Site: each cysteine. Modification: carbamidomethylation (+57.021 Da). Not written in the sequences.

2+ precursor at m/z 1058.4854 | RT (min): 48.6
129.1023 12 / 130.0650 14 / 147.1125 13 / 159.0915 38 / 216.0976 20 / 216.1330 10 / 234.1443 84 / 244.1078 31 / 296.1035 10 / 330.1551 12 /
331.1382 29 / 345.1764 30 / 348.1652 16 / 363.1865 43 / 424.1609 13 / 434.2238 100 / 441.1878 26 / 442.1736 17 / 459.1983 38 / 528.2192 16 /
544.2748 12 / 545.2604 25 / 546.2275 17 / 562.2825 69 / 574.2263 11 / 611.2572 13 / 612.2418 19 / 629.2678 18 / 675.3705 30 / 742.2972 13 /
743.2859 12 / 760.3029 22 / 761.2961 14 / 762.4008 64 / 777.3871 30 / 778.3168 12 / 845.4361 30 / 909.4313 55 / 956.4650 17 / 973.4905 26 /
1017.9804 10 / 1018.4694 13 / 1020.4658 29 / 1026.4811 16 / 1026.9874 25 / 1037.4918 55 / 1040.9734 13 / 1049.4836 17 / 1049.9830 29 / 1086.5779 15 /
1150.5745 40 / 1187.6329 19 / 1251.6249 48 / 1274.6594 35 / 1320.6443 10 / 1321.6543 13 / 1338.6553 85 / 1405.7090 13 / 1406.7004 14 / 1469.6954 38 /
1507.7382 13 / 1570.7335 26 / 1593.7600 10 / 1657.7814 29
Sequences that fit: {"WGSQSTMSTLQM(+15.99)SLQAESK": "98%"}
Modified residues: oxidation on M12
Chemical formula: C87H142N24O33S2
Monoisotopic mass: 2114.9613 Da
Intensity explained: 83%
Protein: C-type lectin domain family 14 member A (CLEC14A, Q86T13)
Organism: Homo sapiens
Precursor neutral mass: 2114.956 Da
Interpreted peaks: {"y1": 147.1125, "y2": 234.1443, "y3": 363.1865, "y4": 434.2238, "y5": 562.2825, "y6": 675.3705, "y7": 762.4008, "y8": 909.4313, "y9": 1037.4918, "y10": 1150.5745, "y11": 1251.6249, "y12": 1338.6553, "y13": 1469.6954, "y14": 1570.7335, "y15": 1657.7814, "b2": 244.1078, "b3": 331.1382, "b4": 459.1983, "b5": 546.2275, "b7": 778.3168, "y1-H2O": 129.1023, "y2-H2O": 216.1330, "y3-H2O": 345.1764, "y5-H2O": 544.2748, "y5-NH3": 545.2604, "y8-CH4SO": 845.4361, "y9-CH4SO": 973.4905, "y9-NH3": 1020.4658, "y10-CH4SO": 1086.5779, "y12-CH4SO": 1274.6594, "y12-H2O": 1320.6443, "b4-H2O": 441.1878, "b4-NH3": 442.1736, "b5-H2O": 528.2192, "b6-H2O": 629.2678, "b7-H2O": 760.3029, "b7-NH3": 761.2961, "parent-CH4SO^2": 1026.4811, "parent-H2O^2": 1049.4836, "internal-SQ": 216.0976, "imm(W)": 159.0915, "parent-CH4SO^2 iso1": 1026.9874, "parent-H2O^2 iso1": 1049.9830, "y12-H2O iso1": 1321.6543}

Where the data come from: Organism(s): Homo sapiens. Peptides were produced with trypsin as the protease. Peptides were fragmented with HCD.